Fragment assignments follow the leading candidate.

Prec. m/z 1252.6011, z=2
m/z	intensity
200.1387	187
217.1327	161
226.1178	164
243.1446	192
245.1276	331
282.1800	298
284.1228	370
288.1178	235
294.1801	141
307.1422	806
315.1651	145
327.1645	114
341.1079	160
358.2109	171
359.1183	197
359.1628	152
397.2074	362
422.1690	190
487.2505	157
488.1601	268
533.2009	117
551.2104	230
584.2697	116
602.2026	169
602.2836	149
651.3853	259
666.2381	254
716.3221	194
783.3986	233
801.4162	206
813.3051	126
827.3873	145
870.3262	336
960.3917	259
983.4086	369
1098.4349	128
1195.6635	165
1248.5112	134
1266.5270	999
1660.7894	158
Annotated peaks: 1266.5270 y11, 307.1422 y2, 284.1228 int PAD, 983.4086 y8, 397.2074 int DPLA, 870.3262 y7, 282.1800 int PLA, 666.2381 y5, 288.1178 int TAD, 551.2104 y4, 243.1446 b2, 422.1690 y3, 200.1387 int AK, 226.1178 b2-NH3, 1660.7894 y15, 827.3873 b8-NH3, 315.1651 int DAK, 1248.5112 y11-H2O, 1098.4349 y9, 813.3051 y6, 533.2009 y4-H2O, 584.2697 b6-NH3, 327.1645 b3-NH3
Call: AK(carb)TADAKDPLAIPADLGFDEDC(cam)K
Conf.: 50%
Other candidates: AKTADAK(carb)DPLAIPADLGFDEDC(cam)K, probability 35%
The peaks do not settle the modification site.
Neutral mass: 2503.188 Da

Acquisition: Digest: trypsin. Ions fragmented via HCD.